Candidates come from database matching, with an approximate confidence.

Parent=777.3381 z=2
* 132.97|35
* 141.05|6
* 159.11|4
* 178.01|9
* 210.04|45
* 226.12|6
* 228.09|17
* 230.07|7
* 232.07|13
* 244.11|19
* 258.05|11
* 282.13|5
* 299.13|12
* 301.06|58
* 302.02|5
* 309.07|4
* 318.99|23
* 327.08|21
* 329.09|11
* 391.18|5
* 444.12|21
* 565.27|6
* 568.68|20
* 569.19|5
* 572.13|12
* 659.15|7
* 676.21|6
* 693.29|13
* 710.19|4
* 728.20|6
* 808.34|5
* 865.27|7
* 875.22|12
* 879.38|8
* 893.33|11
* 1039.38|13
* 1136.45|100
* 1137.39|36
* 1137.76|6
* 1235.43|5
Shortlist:
1. ASC(cam)VPC(cam)ADQSSFPK (confidence 99%)
Modified residues: carbamidomethylation on C3 and carbamidomethylation on C6
Molecular formula: C64H100N18O23S2
Calculated mass: 1552.6650 Da
Explained intensity: 55%
Bond coverage: 10 of 13
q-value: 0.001
Peptide ends: one end was not made by the enzyme
Order taken from the database: A1-S2, P13-K14
Identified fragments: [(141.05, "b2-18"), (159.11, "b2"), (226.12, "y2-18"), (244.11, "y2"), (301.06, "b3-18"), (318.99, "b3"), (391.18, "y3"), (565.27, "y5"), (568.68, "y10^2"), (676.21, "y6-17"), (693.29, "y6"), (728.20, "b7-18"), (808.34, "y7"), (879.38, "y8"), (1039.38, "y9"), (1136.45, "y10"), (1137.39, "y10 isotope"), (1235.43, "y11")]

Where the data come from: Cleaved with trypsin. Ions fragmented via HCD. Fragment masses are of low resolution, good to about 0.5 m/z.